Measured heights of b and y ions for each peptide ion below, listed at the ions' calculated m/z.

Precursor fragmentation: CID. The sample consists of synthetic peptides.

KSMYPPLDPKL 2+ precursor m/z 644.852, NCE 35
BEGIN PEAKS
[260.197,4] "y2"
[341.710,2] "y6++"
[357.250,56] "y3"
[472.277,1] "y4"
[510.238,8] "b4"
[579.305,6] "b10++"
[580.805,1] "y10++"
[607.291,1] "b5"
[779.466,12] "y7"
[817.428,3] "b7"
[932.455,100] "b8"
[942.529,2] "y8"
[1073.570,1] "y9"
[1160.602,5] "y10"
END PEAKS

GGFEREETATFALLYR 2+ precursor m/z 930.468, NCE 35
BEGIN PEAKS
[338.182,4] "y2"
[391.161,4] "b4"
[451.266,10] "y3"
[489.220,3] "b9++"
[539.744,4] "b10++"
[547.262,23] "b5"
[564.350,16] "y4"
[592.819,1] "y10++"
[613.278,9] "b11++"
[635.388,22] "y5"
[648.796,25] "b12++"
[657.340,3] "y11++"
[676.305,26] "b6"
[705.338,9] "b13++"
[735.391,94] "y12++"
[761.880,9] "b14++"
[782.456,33] "y6"
[799.912,12] "y13++"
[805.348,64] "b7"
[843.412,12] "b15++"
[873.446,17] "y14++"
[883.504,48] "y7"
[901.957,14] "y15++"
[906.395,23] "b8"
[954.541,33] "y8"
[977.432,12] "b9"
[1055.588,100] "y9"
[1078.480,19] "b10"
[1184.631,62] "y10"
[1225.548,12] "b11"
[1296.585,36] "b12"
[1313.674,74] "y11"
[1409.670,43] "b13"
[1469.775,3] "y12"
[1522.754,35] "b14"
[1685.817,39] "b15"
END PEAKS

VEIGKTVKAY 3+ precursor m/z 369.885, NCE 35
BEGIN PEAKS
[182.081,2] "y1"
[229.118,21] "b2"
[253.118,2] "y2"
[264.163,1] "b5++"
[291.168,5] "y5++"
[342.202,1] "b3"
[355.216,2] "y6++"
[381.213,2] "y3"
[383.727,7] "y7++"
[440.269,100] "y8++"
[480.282,3] "y4"
[504.790,40] "y9++"
[527.319,3] "b5"
[581.329,3] "y5"
END PEAKS

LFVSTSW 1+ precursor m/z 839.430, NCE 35
BEGIN PEAKS
[261.160,7] "b2"
[292.129,16] "y2"
[360.228,24] "b3"
[393.177,9] "y3"
[447.260,46] "b4"
[480.209,39] "y4"
[548.308,38] "b5"
[579.277,51] "y5"
[635.340,100] "b6"
[726.346,13] "y6"
END PEAKS